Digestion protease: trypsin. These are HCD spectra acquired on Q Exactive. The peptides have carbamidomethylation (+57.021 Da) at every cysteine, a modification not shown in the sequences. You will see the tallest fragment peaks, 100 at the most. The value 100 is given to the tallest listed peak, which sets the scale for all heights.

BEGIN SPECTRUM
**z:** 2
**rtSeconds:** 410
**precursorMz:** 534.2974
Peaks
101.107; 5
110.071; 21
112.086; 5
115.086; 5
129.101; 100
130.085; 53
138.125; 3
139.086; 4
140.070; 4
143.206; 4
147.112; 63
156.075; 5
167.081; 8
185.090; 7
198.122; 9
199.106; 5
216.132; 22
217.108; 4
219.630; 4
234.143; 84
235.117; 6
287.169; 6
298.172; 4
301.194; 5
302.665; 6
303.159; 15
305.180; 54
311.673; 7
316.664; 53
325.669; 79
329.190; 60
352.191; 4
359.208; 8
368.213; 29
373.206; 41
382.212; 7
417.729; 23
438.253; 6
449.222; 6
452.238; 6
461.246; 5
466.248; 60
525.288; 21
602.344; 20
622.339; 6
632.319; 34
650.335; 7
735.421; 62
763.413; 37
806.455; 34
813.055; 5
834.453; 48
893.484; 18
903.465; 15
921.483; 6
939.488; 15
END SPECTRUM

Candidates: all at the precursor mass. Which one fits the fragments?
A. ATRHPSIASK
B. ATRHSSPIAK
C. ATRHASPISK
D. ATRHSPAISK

Answer: A, ATRHPSIASK.

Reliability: high, 99%
Fragment annotation: {"y1": 147.112, "y2": 234.143, "y3": 305.180, "y6": 602.344, "b3": 329.190, "b4": 466.248, "b6": 650.335, "b6^2": 325.669, "b7": 763.413, "b7^2": 382.212, "b8": 834.453, "b8^2": 417.729, "b9": 921.483, "b9^2": 461.246, "y1-H2O": 129.101, "y1-NH3": 130.085, "y2-H2O": 216.132, "y3-H2O": 287.169, "b4-NH3": 449.222, "b6-H2O": 632.319, "b6-H2O^2": 316.664, "b7-H2O^2": 373.206, "b9-H2O": 903.465, "b9-H2O^2": 452.238, "a3": 301.194, "a4": 438.253, "a6": 622.339, "a7": 735.421, "a8": 806.455, "a9": 893.484, "p-H2O^2": 525.288, "int(PS-H2O)": 167.081, "int(PS)": 185.090, "int(HP)": 235.117, "int(PSI)": 298.172, "imm K": 101.107, "imm H": 110.071, "imm R-NH3": 112.086}